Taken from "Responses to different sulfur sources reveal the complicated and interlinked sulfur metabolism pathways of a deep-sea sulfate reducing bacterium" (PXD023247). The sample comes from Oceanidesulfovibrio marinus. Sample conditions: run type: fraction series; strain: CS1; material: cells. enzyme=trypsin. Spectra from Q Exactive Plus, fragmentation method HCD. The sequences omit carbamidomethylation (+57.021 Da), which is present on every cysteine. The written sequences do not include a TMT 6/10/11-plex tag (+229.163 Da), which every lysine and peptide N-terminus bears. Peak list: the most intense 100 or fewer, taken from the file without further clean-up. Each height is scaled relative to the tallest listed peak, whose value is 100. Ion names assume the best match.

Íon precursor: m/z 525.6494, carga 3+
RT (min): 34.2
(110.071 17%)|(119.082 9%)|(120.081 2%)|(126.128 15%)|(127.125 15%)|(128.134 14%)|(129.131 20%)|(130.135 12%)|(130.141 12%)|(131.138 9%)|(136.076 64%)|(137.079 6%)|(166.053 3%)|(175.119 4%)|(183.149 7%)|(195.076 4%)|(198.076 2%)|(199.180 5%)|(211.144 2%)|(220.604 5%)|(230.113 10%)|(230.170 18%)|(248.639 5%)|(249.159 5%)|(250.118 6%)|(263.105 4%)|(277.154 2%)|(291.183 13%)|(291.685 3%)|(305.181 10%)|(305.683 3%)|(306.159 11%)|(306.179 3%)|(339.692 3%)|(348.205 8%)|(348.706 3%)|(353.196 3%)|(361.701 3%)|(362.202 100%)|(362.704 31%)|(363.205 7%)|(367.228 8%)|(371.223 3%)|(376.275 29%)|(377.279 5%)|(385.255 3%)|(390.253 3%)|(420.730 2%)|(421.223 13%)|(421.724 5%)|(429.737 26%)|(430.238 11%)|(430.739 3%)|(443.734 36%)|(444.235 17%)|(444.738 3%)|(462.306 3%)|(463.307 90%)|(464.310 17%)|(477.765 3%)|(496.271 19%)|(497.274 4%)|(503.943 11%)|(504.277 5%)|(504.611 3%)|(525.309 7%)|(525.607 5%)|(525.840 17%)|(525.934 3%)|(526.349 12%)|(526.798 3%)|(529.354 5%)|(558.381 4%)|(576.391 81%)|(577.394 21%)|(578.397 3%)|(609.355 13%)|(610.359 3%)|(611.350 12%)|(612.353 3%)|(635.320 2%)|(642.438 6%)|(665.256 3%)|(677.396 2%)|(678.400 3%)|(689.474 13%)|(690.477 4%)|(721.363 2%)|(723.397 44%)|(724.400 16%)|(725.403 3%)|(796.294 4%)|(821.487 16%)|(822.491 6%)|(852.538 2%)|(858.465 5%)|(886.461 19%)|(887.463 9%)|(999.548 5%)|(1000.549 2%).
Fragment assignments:
m/z 376.275: y1 +K
m/z 463.307: y2 +S
m/z 576.391: y3 +L
m/z 689.474: y4 +L
m/z 852.538: y5 +Y
m/z 367.228: b1 +H
m/z 496.271: b2 +E
m/z 248.639: b2 2+
m/z 609.355: b3 +I
m/z 305.181: b3 2+
m/z 723.397: b4 +N
m/z 362.202: b4 2+
m/z 886.461: b5 +Y
m/z 443.734: b5 2+
m/z 999.548: b6 +L
m/z 558.381: y3-H2O
m/z 353.196: b4-H2O 2+
m/z 858.465: a5
m/z 249.159: YL-CO internal
m/z 277.154: YL internal
m/z 504.277: INYL internal
m/z 110.071: imm(H)
m/z 136.076: imm(Y)
m/z 230.170: intact tag
m/z 126.128: reporter
m/z 127.125: reporter
m/z 128.134: reporter
m/z 129.131: reporter
m/z 130.135: reporter
m/z 130.141: reporter
m/z 131.138: reporter
m/z 137.079: imm(Y) 13C
m/z 305.683: b3 2+ 13C
m/z 362.704: b4 2+ 13C
m/z 363.205: b4 2+ 13C2
m/z 377.279: y1 13C
m/z 444.235: b5 2+ 13C
m/z 444.738: b5 2+ 13C2
m/z 464.310: y2 13C
m/z 497.274: b2 13C
m/z 577.394: y3 13C
m/z 578.397: y3 13C2
m/z 610.359: b3 13C
m/z 690.477: y4 13C
m/z 724.400: b4 13C
m/z 725.403: b4 13C2
m/z 887.463: b5 13C
m/z 1000.549: b6 13C
Ranking: {"HEINYLLSK": "99%"}
Formula: C67[13C]8H121N15[15N]2O19; Error: +1.9 ppm; Explained intensity: 73%; Backbone bonds with an ion: 8 of 8; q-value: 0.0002; From protein: Acetoin utilization protein (DQK91_17245, A0A6P1ZGC8); Position in protein: 68-76; Precursor neutral mass: 1573.926 Da